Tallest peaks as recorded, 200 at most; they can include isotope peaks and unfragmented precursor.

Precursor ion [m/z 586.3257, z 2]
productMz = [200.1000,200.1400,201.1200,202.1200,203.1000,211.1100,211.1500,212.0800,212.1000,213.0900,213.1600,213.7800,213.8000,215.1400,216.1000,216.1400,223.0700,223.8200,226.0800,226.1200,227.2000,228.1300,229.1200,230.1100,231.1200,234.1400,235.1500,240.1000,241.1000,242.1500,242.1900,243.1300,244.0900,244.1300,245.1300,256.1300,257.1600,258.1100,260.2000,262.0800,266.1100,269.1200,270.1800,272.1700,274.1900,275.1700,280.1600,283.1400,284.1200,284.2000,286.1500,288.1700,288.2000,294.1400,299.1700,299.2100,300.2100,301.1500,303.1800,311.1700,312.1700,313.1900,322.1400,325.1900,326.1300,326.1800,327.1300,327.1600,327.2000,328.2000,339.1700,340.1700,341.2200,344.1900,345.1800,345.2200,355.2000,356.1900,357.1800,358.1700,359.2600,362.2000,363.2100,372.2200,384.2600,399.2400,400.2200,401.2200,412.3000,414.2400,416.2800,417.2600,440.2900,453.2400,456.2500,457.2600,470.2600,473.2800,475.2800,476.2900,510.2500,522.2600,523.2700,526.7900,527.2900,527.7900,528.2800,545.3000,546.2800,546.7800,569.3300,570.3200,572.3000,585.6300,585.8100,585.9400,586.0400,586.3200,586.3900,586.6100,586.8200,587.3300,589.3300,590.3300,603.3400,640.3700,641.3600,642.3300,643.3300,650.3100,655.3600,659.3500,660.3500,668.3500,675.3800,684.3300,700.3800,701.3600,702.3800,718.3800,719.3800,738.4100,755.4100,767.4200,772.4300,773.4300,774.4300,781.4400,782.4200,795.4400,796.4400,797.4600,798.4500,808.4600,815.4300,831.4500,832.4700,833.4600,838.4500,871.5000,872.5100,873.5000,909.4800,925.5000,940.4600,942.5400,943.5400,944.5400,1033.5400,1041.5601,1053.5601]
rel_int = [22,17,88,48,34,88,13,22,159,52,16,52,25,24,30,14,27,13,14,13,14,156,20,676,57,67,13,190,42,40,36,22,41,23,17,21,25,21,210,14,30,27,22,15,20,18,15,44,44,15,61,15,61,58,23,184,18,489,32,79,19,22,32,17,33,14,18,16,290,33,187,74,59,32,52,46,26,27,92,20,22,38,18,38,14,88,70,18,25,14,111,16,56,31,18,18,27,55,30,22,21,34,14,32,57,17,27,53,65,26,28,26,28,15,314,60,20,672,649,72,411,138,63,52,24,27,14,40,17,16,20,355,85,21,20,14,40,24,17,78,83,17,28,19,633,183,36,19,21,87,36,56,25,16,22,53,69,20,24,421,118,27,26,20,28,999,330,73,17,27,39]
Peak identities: y8 at 942.5400, b2 at 230.1100, y6 at 772.4300, b3 at 301.1500, y7 at 871.5000, y5 at 659.3500, y8 iso1 at 943.5400, internal-VIN at 327.2000, y6 iso1 at 773.4300, b2-H2O at 212.1000, y7 iso1 at 872.5100, internal-INE at 357.1800, y3-NH3 at 399.2400, y5 iso1 at 660.3500, y8 iso2 at 944.5400, b4 at 400.2200, y2-NH3 at 286.1500, y4-H2O at 527.2900, y4 at 545.3000, b2-NH3 at 213.0900, a2 at 202.1200, b3-H2O at 283.1400, b3-NH3 at 284.1200, y5-NH3 at 642.3300, internal-IQ at 242.1500, y9-NH3 at 1053.5601, y6 iso2 at 774.4300, internal-VIN iso1 at 328.2000, y9-H2O^2 at 526.7900, y2 at 303.1800, y6-NH3 at 755.4100, internal-INEI at 470.2600, y4-NH3 at 528.2800, internal-QAV at 299.1700, y8-NH3 at 925.5000, b4 iso1 at 401.2200, y5-NH3 iso1 at 643.3300, internal-VI at 213.1600
Assignment: TQAVINEIQR
Certainty: 0.99
Formula: C49H86N16O17
Cleavages seen: 6 of 9
Residues the ladder does not order: T1-Q2, E7-I8, Q9-R10

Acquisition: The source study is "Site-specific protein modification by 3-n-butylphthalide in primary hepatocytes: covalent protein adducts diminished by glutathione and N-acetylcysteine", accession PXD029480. The sample derives from Rattus norvegicus. Proteolysis: trypsin. The spectra were recorded on Q Exactive HF-X.